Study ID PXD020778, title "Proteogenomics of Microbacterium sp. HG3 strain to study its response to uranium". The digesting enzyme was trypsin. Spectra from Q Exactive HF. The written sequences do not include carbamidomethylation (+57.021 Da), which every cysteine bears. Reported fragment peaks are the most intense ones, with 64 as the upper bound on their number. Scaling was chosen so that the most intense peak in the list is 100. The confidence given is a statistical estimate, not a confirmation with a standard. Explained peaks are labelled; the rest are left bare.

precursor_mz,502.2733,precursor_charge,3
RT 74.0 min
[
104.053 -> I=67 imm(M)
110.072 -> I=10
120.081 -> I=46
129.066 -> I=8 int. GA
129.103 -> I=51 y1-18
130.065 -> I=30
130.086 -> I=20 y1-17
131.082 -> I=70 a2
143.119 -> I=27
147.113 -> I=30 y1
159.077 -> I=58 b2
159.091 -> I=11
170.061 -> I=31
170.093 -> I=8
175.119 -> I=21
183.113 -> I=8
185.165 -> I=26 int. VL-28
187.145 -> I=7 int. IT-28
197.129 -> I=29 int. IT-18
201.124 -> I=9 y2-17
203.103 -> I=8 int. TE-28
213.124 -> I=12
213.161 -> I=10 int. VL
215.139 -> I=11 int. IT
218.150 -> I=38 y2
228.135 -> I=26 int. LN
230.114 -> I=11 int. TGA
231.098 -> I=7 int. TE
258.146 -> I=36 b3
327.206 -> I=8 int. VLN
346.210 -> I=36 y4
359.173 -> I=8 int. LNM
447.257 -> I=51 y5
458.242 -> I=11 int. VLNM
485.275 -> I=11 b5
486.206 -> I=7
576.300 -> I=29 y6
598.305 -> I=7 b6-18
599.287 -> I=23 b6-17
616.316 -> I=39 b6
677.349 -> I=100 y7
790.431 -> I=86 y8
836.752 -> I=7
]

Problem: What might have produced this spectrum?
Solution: SAVLNMVITETGAAK (0.99)